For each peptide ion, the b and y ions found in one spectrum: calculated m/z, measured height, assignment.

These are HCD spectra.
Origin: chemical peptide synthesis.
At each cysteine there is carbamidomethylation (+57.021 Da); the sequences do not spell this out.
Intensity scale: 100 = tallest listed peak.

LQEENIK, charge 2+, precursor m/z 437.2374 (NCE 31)
147.1128 = 13 = y1;
242.1499 = 29 = b2;
260.1969 = 3 = y2;
371.1925 = 2 = b3;
374.2398 = 5 = y3;
380.6954 = 13 = y6++;
503.2824 = 14 = y4;
632.3250 = 100 = y5;
727.3621 = 3 = b6;
760.3835 = 38 = y6

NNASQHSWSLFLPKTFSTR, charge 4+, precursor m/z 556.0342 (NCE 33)
175.1190 = 10 = y1;
229.0931 = 18 = b2;
300.1302 = 4 = b3;
363.1987 = 5 = y3;
418.7349 = 69 = y7++;
475.2769 = 19 = y8++;
510.2671 = 10 = y4;
548.8111 = 24 = y9++;
569.6386 = 17 = y14+++;
605.3531 = 17 = y10++;
611.3148 = 38 = y5;
612.3248 = 10 = y15+++;
641.3355 = 23 = y16+++;
648.8691 = 30 = y11++;
665.0145 = 30 = y17+++;
703.0288 = 12 = y18+++;
739.4097 = 10 = y6;
741.9088 = 9 = y12++;
785.4248 = 28 = y13++;
836.4625 = 100 = y7;
853.9543 = 12 = y14++;
949.5466 = 10 = y8;
1096.6150 = 6 = y9

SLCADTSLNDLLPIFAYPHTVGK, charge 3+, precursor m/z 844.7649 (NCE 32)
147.1128 = 22 = y1;
201.1234 = 31 = b2;
204.1343 = 26 = y2;
361.1540 = 15 = b3;
404.2504 = 8 = y4;
510.2691 = 8 = y9++;
541.3093 = 9 = y5;
615.3375 = 18 = y11++;
638.3621 = 83 = y6;
648.2657 = 7 = b6;
801.4254 = 23 = y7;
848.3818 = 7 = b8;
872.4625 = 27 = y8;
1019.5309 = 42 = y9;
1077.4517 = 18 = b10;
1132.6150 = 12 = y10;
1190.5358 = 8 = b11;
1229.6677 = 100 = y11;
1342.7518 = 11 = y12

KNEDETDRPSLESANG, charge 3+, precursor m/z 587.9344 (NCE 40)
190.0822 = 80 = y2;
243.1452 = 29 = b2;
261.1194 = 10 = y3;
372.1878 = 26 = b3;
487.2147 = 32 = b4;
494.7202 = 17 = b8++;
586.7626 = 74 = b10++;
616.2573 = 12 = b5;
643.3046 = 73 = b11++;
707.8259 = 100 = b12++;
751.3419 = 50 = b13++;
760.3290 = 11 = y14++;
832.3319 = 12 = b7;
988.4330 = 15 = b8;
1172.5178 = 19 = b10

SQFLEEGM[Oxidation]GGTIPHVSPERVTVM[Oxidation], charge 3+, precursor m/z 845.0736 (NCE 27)
166.0532 = 2 = y1;
216.0979 = 100 = b2;
265.1216 = 3 = y2;
363.1663 = 77 = b3;
476.2504 = 16 = b4;
585.8004 = 4 = y10++;
605.2930 = 17 = b5;
634.3268 = 38 = y11++;
690.8688 = 13 = y12++;
734.3356 = 8 = b6;
791.3570 = 14 = b7;
798.4141 = 36 = y15++;
847.4342 = 10 = y7;
871.9318 = 11 = y16++;
900.4426 = 75 = y17++;
934.4662 = 26 = y8;
964.9639 = 69 = y18++;
1029.4851 = 91 = y19++;
1033.5347 = 14 = y9;
1086.0272 = 56 = y20++;
1159.5614 = 55 = y21++;
1170.5936 = 4 = y10;
1267.6464 = 33 = y11

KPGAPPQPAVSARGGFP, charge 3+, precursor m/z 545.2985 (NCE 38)
116.0706 = 77 = y1;
226.1368 = 10 = b5++;
226.1550 = 8 = b2;
263.1390 = 4 = y2;
274.6632 = 8 = b6++;
283.1765 = 29 = b3;
320.1605 = 2 = y3;
338.6925 = 18 = b7++;
354.2136 = 100 = b4;
387.2189 = 9 = b8++;
422.7374 = 6 = b9++;
451.2664 = 100 = b5;
479.7589 = 6 = y10++;
533.2831 = 5 = y5;
548.3191 = 25 = b6;
604.3202 = 18 = y6;
676.3777 = 67 = b7;
686.3782 = 5 = b15++;
691.3522 = 93 = y7;
790.4206 = 86 = y8;
844.4676 = 15 = b9;
861.4577 = 49 = y9;
958.5105 = 97 = y10

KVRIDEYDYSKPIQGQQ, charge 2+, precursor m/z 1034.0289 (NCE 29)
147.0764 = 10 = y1;
228.1707 = 2 = b2;
275.1350 = 4 = y2;
332.1565 = 4 = y3;
384.2718 = 6 = b3;
460.2150 = 21 = y4;
497.3558 = 3 = b4;
510.2614 = 1 = b8++;
573.2991 = 2 = y5;
612.3828 = 27 = b5;
635.3091 = 2 = b10++;
670.3519 = 100 = y6;
699.3566 = 8 = b11++;
741.4254 = 10 = b6;
747.8830 = 7 = b12++;
798.4468 = 13 = y7;
804.4250 = 7 = b13++;
868.4543 = 35 = b14++;
885.4789 = 7 = y8;
896.9650 = 11 = b15++;
904.4887 = 7 = b7;
920.4472 = 4 = y15++;
960.9943 = 39 = b16++;
969.9814 = 11 = y16++;
1019.5156 = 51 = b8;
1048.5422 = 18 = y9;
1163.5691 = 3 = y10;
1182.5790 = 11 = b9;
1269.6110 = 9 = b10;
1326.6324 = 1 = y11;
1397.7059 = 46 = b11;
1455.6750 = 3 = y12;
1607.8428 = 3 = b13

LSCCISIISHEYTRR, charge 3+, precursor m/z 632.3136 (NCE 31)
175.1190 = 11 = y1;
201.1234 = 17 = b2;
298.1692 = 1 = y4++;
361.1540 = 4 = b3;
431.2199 = 2 = y6++;
474.7359 = 7 = y7++;
521.1847 = 4 = b4;
531.2780 = 12 = y8++;
587.8200 = 14 = y9++;
595.3311 = 3 = y4;
631.3360 = 87 = y10++;
634.2687 = 1 = b5;
687.8781 = 65 = y11++;
724.3737 = 1 = y5;
767.8934 = 95 = y12++;
847.9087 = 89 = y13++;
891.4247 = 100 = y14++;
947.4689 = 1 = b8;
948.4646 = 2 = y7;
1174.6327 = 1 = y9